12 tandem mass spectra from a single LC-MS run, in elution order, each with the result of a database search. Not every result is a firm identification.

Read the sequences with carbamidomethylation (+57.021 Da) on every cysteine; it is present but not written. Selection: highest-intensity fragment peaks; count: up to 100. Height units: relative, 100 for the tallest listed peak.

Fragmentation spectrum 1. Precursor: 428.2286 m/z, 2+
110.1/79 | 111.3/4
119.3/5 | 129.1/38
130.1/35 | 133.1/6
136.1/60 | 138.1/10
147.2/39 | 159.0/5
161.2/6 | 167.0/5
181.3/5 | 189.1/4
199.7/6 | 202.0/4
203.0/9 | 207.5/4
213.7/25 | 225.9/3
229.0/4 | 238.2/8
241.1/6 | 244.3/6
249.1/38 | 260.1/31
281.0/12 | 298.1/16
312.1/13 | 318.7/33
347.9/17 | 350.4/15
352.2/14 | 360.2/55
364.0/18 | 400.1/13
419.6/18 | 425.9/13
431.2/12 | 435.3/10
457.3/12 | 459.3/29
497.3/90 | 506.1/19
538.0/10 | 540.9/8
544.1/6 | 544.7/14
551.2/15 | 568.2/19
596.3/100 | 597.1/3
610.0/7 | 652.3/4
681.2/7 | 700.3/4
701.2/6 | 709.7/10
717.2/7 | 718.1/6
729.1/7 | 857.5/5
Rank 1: HCQAVLK 0.90
Formula: C36H62N12O10S | Monoisotopic mass: 854.4433 Da | Precursor error: -0.7 ppm
Marked peaks: 129.1 [y1-H2O] | 147.2 [y1] | 249.1 [b4++] | 260.1 [y2] | 298.1 [b2] | 497.3 [b4] | 596.3 [b5] | 597.1 [b5 13C]

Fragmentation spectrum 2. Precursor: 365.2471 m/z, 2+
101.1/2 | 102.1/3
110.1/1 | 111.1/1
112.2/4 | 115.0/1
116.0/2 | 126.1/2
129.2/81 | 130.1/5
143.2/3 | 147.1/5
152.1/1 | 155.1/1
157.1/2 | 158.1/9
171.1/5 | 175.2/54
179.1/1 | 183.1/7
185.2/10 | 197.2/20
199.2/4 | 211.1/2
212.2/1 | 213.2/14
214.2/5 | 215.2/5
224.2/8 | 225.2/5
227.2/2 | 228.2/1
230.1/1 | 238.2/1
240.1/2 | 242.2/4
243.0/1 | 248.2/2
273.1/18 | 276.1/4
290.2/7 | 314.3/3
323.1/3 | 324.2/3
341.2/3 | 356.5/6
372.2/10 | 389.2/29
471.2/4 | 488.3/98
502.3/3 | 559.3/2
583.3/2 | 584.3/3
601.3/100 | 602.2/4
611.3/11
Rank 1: unknown

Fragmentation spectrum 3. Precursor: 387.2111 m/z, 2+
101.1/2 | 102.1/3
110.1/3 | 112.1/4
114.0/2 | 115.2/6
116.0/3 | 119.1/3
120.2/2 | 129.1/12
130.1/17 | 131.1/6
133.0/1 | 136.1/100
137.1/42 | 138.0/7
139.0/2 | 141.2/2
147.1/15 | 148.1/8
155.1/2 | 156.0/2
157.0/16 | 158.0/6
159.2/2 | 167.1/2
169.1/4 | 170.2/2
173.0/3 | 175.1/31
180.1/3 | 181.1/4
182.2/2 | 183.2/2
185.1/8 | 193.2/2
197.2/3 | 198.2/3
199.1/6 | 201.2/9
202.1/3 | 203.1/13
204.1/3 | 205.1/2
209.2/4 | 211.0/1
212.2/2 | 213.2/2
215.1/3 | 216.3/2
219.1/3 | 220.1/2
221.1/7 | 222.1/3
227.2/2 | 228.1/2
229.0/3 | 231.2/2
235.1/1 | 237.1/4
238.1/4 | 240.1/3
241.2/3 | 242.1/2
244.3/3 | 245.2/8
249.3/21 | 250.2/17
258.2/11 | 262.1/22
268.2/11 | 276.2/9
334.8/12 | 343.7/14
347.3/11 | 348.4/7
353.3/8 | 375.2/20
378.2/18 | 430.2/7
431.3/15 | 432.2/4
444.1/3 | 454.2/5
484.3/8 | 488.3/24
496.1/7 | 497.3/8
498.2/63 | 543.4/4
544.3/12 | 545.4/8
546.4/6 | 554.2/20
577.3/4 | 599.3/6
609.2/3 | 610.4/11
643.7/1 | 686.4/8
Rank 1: no reliable match

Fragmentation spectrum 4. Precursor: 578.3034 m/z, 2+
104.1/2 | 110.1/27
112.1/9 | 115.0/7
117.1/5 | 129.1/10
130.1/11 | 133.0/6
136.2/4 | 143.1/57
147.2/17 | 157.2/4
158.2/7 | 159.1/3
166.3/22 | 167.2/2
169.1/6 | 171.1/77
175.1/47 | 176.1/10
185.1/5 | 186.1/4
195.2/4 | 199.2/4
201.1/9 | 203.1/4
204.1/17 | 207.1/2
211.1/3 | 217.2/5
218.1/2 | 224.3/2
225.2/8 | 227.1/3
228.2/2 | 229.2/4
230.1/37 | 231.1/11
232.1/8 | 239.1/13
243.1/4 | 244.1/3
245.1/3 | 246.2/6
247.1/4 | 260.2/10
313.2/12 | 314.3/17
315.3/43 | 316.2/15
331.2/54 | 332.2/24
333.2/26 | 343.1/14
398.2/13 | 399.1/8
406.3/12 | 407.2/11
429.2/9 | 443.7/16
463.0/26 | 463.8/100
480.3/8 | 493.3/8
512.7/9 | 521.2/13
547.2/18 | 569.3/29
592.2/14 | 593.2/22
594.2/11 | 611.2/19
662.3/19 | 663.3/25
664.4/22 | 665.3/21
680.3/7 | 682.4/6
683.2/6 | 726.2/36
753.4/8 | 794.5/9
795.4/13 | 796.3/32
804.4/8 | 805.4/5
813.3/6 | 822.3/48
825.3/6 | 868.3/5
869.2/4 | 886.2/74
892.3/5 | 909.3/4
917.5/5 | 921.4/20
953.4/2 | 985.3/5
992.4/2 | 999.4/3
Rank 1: not identified

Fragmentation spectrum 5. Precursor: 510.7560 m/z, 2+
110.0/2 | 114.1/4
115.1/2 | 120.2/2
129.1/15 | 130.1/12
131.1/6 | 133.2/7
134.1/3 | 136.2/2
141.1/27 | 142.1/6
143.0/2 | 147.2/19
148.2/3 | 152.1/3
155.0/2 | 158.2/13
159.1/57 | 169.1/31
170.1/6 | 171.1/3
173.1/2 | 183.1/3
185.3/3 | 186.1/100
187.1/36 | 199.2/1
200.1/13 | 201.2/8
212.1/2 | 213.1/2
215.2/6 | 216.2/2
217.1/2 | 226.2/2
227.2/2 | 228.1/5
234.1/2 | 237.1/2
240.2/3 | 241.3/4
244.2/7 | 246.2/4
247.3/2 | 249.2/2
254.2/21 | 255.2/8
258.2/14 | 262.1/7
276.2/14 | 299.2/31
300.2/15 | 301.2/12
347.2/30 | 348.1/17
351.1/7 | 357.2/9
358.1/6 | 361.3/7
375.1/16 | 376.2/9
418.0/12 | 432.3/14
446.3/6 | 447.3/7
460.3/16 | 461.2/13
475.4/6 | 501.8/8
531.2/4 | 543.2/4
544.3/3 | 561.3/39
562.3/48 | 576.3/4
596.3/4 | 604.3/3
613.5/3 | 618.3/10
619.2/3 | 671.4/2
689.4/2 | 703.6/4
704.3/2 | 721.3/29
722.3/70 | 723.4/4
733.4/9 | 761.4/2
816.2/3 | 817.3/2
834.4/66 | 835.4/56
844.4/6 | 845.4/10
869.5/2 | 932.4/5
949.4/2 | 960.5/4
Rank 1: SVTDSVMGPK 0.98
Formula: C42H73N11O16S | Monoisotopic mass: 1019.4957 Da | Precursor error: +1.7 ppm
Marked peaks: 129.1 [y1-H2O] | 147.2 [y1] | 159.1 [a2] | 169.1 [b2-H2O] | 226.2 [y2-H2O] | 244.2 [y2] | 375.1 [a4] | 418.0 [y8++] | 432.3 [y4] | 501.8 [prec-H2O++] | 531.2 [y5] | 618.3 [y6] | 619.2 [y6 13C] | 733.4 [y7] | 834.4 [y8]

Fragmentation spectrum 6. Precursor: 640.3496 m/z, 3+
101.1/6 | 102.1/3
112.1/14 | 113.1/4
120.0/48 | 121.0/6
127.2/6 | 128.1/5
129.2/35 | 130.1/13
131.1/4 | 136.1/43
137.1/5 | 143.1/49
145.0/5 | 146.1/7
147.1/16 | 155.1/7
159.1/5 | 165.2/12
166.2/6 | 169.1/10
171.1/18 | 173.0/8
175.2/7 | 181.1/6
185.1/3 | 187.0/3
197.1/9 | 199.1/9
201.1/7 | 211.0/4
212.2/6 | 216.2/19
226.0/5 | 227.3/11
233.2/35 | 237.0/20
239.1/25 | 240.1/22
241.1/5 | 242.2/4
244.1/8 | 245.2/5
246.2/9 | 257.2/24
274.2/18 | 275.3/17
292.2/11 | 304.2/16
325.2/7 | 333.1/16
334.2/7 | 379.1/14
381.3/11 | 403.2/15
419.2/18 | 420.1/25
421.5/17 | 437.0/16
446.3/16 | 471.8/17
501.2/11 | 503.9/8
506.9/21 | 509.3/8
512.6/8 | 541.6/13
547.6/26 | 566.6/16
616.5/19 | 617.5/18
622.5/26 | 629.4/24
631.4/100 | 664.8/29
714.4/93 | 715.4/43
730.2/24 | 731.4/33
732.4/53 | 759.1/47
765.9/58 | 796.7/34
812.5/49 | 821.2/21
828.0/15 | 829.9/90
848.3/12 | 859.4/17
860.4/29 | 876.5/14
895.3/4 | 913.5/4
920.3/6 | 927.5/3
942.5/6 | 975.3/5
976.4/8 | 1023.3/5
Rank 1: no peptide assigned

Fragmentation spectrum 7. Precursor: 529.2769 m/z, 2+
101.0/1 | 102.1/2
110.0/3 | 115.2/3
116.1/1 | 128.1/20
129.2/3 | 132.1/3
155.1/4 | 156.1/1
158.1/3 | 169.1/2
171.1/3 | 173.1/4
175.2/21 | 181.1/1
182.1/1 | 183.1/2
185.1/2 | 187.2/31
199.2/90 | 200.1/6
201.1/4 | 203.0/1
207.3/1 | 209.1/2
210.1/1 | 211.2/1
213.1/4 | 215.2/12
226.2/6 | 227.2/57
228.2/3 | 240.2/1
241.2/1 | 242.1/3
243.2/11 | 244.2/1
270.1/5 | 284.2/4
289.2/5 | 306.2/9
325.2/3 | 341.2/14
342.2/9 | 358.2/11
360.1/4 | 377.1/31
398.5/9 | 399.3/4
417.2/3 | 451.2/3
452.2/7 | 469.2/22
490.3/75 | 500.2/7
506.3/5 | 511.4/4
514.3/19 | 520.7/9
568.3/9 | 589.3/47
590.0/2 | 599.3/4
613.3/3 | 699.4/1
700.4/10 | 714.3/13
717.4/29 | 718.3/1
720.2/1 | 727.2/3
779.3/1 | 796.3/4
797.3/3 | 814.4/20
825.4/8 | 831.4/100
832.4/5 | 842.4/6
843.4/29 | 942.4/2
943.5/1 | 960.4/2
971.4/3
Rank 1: PENQAVIMR 0.70 or another sequence or form 0.30
Marked peaks: 158.1 [y1-NH3] | 175.2 [y1] | 199.2 [a2] | 209.1 [b2-H2O] | 227.2 [b2] | 289.2 [y2-NH3] | 306.2 [y2] | 341.2 [b3] | 451.2 [b4-H2O] | 452.2 [b4-NH3] | 469.2 [b4] | 589.3 [y5] | 700.4 [y6-NH3] | 717.4 [y6] | 718.3 [y6 13C] | 814.4 [y7-NH3] | 831.4 [y7] | 832.4 [y7 13C]

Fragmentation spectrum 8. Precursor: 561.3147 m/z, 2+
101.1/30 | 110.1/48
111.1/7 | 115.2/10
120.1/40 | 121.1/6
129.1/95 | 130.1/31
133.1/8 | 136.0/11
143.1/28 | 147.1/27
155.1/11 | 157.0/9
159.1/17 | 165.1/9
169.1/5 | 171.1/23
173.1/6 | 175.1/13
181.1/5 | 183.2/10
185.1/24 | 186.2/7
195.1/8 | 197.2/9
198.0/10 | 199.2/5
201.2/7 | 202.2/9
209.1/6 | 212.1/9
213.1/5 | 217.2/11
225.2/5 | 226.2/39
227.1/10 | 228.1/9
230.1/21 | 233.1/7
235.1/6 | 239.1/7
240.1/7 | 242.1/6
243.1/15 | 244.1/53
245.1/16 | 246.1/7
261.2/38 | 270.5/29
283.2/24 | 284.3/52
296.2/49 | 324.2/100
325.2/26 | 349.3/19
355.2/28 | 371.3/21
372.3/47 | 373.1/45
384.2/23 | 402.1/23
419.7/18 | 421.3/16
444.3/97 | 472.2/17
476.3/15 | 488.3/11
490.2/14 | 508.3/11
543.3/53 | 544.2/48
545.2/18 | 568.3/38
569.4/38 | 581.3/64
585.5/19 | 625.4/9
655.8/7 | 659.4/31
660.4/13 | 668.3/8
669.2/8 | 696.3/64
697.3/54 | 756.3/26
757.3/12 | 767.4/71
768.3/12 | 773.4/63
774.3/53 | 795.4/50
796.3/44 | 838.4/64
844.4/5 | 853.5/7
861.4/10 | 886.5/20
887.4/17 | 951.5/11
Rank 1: no peptide assigned

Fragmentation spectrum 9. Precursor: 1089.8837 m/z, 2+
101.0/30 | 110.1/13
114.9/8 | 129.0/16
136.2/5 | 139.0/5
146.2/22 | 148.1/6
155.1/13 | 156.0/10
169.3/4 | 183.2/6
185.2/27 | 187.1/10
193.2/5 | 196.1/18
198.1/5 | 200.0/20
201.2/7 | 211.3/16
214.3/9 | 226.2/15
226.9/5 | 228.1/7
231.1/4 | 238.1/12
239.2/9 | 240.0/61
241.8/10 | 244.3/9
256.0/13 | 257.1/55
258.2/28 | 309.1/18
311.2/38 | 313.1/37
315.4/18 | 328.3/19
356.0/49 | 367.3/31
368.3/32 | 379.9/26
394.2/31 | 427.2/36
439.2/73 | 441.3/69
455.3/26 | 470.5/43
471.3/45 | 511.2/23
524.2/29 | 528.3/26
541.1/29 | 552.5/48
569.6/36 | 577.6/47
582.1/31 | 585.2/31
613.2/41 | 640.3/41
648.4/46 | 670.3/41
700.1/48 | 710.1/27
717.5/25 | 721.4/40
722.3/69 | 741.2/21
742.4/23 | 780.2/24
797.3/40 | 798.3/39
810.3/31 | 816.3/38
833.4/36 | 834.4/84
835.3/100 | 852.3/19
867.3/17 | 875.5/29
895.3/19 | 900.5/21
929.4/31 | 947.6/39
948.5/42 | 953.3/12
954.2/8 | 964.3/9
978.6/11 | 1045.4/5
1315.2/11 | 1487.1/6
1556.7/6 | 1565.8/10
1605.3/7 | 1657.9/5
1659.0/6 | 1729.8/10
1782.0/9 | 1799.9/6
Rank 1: no peptide assigned

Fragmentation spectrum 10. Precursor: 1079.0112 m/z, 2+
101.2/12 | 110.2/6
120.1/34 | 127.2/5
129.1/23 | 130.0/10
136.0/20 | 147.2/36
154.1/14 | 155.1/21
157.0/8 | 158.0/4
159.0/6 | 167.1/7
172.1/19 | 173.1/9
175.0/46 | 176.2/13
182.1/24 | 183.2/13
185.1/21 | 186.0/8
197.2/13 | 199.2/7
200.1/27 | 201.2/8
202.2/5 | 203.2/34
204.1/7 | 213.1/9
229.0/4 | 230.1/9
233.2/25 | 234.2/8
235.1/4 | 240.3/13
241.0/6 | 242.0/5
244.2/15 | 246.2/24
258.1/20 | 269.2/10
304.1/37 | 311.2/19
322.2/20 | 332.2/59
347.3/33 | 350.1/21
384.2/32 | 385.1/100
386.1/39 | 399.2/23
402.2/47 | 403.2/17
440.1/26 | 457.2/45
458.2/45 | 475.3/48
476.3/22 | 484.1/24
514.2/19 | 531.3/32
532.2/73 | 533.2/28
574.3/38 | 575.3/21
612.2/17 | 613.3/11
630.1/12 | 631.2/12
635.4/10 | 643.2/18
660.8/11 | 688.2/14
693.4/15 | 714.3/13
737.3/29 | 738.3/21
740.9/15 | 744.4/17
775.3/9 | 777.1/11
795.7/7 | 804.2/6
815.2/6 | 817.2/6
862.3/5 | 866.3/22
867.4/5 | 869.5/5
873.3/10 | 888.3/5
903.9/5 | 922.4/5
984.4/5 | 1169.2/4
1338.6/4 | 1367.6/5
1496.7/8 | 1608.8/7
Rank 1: unidentified

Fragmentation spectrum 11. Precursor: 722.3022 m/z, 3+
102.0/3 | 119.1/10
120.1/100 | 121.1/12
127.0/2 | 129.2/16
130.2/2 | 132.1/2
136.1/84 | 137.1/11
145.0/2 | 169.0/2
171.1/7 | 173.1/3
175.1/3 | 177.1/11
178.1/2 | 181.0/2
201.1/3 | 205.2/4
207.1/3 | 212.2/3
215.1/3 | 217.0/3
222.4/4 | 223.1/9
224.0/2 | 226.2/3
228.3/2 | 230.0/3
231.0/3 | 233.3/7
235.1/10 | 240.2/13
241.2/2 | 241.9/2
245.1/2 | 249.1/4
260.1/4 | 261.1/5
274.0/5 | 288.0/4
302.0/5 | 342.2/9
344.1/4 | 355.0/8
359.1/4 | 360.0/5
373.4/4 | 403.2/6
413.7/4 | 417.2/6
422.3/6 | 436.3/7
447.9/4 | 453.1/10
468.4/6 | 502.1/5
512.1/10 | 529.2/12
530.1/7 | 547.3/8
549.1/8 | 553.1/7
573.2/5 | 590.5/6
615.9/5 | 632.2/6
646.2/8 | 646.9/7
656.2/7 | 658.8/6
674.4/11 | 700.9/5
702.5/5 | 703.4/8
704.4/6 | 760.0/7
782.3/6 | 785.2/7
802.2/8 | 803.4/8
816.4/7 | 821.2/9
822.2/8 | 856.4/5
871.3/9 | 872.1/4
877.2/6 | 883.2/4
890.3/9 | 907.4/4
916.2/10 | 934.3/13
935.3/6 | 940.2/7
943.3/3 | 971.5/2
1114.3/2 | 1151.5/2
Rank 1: not identified

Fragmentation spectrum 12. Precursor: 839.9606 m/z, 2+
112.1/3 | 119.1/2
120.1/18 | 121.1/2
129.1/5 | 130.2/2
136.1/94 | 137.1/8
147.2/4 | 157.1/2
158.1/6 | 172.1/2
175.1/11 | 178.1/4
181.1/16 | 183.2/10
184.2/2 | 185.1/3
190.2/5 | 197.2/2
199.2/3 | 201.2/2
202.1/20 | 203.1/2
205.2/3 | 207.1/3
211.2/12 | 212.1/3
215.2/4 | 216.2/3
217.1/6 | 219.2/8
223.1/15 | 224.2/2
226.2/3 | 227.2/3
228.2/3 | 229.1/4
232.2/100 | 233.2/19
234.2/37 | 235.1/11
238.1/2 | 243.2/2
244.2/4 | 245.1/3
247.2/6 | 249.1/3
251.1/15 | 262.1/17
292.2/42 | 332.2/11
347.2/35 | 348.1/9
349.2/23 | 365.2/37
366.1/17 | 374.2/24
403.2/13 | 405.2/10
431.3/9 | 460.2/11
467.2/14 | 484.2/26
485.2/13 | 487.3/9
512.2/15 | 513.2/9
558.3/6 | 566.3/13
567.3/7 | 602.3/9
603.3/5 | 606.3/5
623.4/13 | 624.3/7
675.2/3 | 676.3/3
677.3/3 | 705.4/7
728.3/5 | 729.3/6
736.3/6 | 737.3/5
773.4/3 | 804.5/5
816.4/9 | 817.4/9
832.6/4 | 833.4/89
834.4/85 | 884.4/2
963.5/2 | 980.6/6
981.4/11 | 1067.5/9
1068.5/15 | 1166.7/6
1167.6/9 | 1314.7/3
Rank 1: YQILNNEVFAILNK 0.75 or another sequence or form 0.25
Marked peaks: 120.1 [imm F] | 129.1 [y1-H2O] | 147.2 [y1] | 243.2 [y2-H2O] | 244.2 [y2-NH3] | 292.2 [b2] | 374.2 [y3] | 405.2 [b3] | 467.2 [y8++] | 487.3 [y4] | 558.3 [y5] | 705.4 [y6] | 728.3 [b6-H2O] | 729.3 [b6-NH3] | 804.5 [y7]

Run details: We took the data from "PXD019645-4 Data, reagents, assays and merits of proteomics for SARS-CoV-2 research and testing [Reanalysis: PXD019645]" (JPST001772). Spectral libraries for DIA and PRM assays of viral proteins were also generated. Cell lysates digested, fractionated, analysed by LC-MS/MS on an Orbitrap Fusion Lumos. Protease used: trypsin. Analysis was carried out on Orbitrap Fusion Lumos. Fragment m/z values are accurate only to about 0.5.